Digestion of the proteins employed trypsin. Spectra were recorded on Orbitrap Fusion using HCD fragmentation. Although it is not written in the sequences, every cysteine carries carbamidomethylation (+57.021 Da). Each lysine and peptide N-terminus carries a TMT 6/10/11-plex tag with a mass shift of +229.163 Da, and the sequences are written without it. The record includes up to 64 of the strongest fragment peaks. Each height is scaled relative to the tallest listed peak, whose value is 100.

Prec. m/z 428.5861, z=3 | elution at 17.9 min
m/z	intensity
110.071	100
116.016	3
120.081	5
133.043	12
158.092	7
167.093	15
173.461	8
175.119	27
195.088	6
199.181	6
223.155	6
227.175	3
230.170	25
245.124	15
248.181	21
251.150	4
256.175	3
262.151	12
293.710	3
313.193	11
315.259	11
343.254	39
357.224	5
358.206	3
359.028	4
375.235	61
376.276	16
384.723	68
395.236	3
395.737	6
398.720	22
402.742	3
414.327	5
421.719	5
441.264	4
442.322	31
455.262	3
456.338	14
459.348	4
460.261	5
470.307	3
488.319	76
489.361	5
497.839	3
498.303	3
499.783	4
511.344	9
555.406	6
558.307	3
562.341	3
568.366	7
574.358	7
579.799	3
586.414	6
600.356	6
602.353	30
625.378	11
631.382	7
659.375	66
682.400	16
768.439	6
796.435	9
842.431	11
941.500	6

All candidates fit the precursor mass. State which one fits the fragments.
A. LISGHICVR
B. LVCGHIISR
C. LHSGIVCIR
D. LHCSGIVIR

The answer is B.

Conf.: high, 99%
Peak labels: 110.071: imm. H | 133.043: imm. C(cam) | 158.092: y1-NH3 | 167.093: internal GH-CO | 175.119: y1 | 195.088: internal GH | 199.181: internal II-CO | 223.155: internal HI-CO | 227.175: internal II | 230.170: whole tag | 245.124: y2-NH3 | 251.150: internal HI | 262.151: y2 | 313.193: y5^2+ | 315.259: a1 | 343.254: b1 | 357.224: y3-H2O | 358.206: y3-NH3 | 375.235: y3 | 398.720: b5^2+ | 414.327: a2 | 421.719: y7^2+ | 442.322: b2 | 455.262: b6^2+ | 470.307: y4-H2O | 488.319: y4 | 574.358: a3 | 602.353: b3 | 625.378: y5 | 631.382: a4 | 659.375: b4 | 682.400: y6 | 768.439: a5 | 796.435: b5 | 842.431: y7 | 941.500: y8